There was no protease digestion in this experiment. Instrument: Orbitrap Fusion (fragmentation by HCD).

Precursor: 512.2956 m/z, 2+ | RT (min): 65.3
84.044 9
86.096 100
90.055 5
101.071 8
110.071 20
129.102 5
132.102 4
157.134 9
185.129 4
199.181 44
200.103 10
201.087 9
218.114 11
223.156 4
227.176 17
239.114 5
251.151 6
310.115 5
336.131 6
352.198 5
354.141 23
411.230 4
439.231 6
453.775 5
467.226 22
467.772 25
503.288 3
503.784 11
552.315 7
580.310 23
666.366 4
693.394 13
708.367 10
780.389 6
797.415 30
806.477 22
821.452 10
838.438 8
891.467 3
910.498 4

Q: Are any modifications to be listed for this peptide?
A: The answer is no.

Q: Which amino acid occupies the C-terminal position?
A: Alanine (A)

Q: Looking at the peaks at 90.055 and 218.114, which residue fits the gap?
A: It works out to 128.059, which fits glutamine (Q) (residue mass 128.059).

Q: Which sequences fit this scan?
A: {"LIDTHLLQA": 0.99}

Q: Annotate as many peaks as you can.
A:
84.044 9 immonium Q-NH3
86.096 100 immonium L/I
90.055 5 y1+
101.071 8 immonium Q
110.071 20 immonium H
129.102 5 ?
132.102 4 ?
157.134 9 ?
185.129 4 ?
199.181 44 a2+
200.103 10 y2-H2O+
201.087 9 y2-NH3+
218.114 11 y2+
223.156 4 int HL-CO
227.176 17 b2+
239.114 5 int TH
251.151 6 int HL
310.115 5 ?
336.131 6 int DTH-H2O
352.198 5 int THL
354.141 23 int DTH
411.230 4 ?
439.231 6 ?
453.775 5 ?
467.226 22 int IDTH
467.772 25 b8++
503.288 3 p-H2O++
503.784 11 p-NH3++
552.315 7 a5+
580.310 23 b5+
666.366 4 ?
693.394 13 b6+
708.367 10 ?
780.389 6 y7-NH3+
797.415 30 y7+
806.477 22 b7+
821.452 10 ?
838.438 8 ?
891.467 3 ?
910.498 4 y8+